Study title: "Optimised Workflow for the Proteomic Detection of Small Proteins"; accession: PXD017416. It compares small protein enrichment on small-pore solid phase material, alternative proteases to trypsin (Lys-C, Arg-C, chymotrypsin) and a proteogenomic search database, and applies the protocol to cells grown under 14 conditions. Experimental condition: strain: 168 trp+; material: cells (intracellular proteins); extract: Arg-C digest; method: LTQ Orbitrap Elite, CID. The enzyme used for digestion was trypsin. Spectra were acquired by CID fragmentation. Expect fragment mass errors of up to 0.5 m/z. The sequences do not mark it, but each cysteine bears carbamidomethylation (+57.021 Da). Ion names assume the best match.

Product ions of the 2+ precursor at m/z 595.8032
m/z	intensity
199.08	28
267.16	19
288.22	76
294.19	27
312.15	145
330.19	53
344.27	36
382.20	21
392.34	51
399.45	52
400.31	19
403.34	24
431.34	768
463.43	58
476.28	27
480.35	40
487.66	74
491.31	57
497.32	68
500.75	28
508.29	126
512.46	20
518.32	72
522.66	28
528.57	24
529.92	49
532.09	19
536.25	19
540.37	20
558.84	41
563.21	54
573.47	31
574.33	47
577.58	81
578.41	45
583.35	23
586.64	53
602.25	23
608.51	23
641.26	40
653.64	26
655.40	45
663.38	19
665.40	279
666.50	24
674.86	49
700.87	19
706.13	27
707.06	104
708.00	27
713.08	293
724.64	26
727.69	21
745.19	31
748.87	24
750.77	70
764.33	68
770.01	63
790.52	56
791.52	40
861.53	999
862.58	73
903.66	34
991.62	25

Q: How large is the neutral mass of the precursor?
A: It comes to 1189.592 Da, via (m/z − 1.00728) × 2.

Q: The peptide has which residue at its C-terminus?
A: R, arginine.

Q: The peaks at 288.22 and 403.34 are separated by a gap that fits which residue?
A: Gap 115.12: aspartate (D), residue mass 115.03.

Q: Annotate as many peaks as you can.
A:
y2 +IR 288.22
y3 +D 403.34
y4 +D 518.32
y5 +F 665.40
y7 +PV 861.53
y7^2+ 431.34
b3 +ESI 330.19
b2-H2O 199.08
b3-H2O 312.15
b5-H2O 508.29
b6-H2O 655.40
y5 isotope 666.50
y7 isotope 862.58

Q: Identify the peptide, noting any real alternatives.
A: ESIPVFDDIR
Match confidence: 99%

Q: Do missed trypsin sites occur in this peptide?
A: No missed sites.

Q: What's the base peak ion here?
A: The m/z 861.53 peak is y7, meaning the last 7 residues (PVFDDIR), charge 1+.

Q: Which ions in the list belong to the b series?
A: b3.

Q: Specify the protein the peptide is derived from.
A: 2-oxoglutaramate amidase (mtnU, O31664), residues 246 to 255.